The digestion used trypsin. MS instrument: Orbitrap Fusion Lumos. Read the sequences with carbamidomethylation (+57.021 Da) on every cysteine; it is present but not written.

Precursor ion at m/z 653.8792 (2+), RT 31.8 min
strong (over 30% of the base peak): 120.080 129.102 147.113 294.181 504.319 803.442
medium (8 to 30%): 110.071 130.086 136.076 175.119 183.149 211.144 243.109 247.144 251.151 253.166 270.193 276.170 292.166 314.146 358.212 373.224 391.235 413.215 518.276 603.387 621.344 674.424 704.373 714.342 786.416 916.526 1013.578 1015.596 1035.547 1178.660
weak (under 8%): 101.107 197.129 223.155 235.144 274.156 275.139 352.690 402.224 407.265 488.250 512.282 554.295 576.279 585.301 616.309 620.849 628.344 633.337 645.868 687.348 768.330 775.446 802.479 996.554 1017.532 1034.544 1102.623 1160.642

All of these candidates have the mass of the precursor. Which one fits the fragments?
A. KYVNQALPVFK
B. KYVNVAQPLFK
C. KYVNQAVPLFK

Chosen: C (KYVNQAVPLFK). Count of matched b and y ions: 15 for A, 14 for B and 19 for C.

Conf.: 99%
What each peak is: a_1 = 101.107; immonium F = 120.080; y_1-18 = 129.102; y_1-17 = 130.086; immonium Y = 136.076; y_1 = 147.113; PL-28 internal = 183.149; VP internal = 197.129; PL internal = 211.144; NQ internal = 243.109; b_2-18 = 274.156; b_2-17 = 275.139; y_2-18 = 276.170; b_2 = 292.166; y_2 = 294.181; NQA internal = 314.146; b_6^2 = 352.690; PLF internal = 358.212; b_3-18 = 373.224; b_3 = 391.235; b_7^2 = 402.224; y_3 = 407.265; VNQA internal = 413.215; b_4-17 = 488.250; y_4 = 504.319; y_5 = 603.387; b_5-17 = 616.309; b_5 = 633.337; y_6 = 674.424; b_6-17 = 687.348; b_6 = 704.373; a_7 = 775.446; b_7-17 = 786.416; y_7 = 802.479; b_7 = 803.442; y_8 = 916.526; b_9-17 = 996.554; b_9 = 1013.578; y_9 = 1015.596; b_10 = 1160.642; y_10 = 1178.660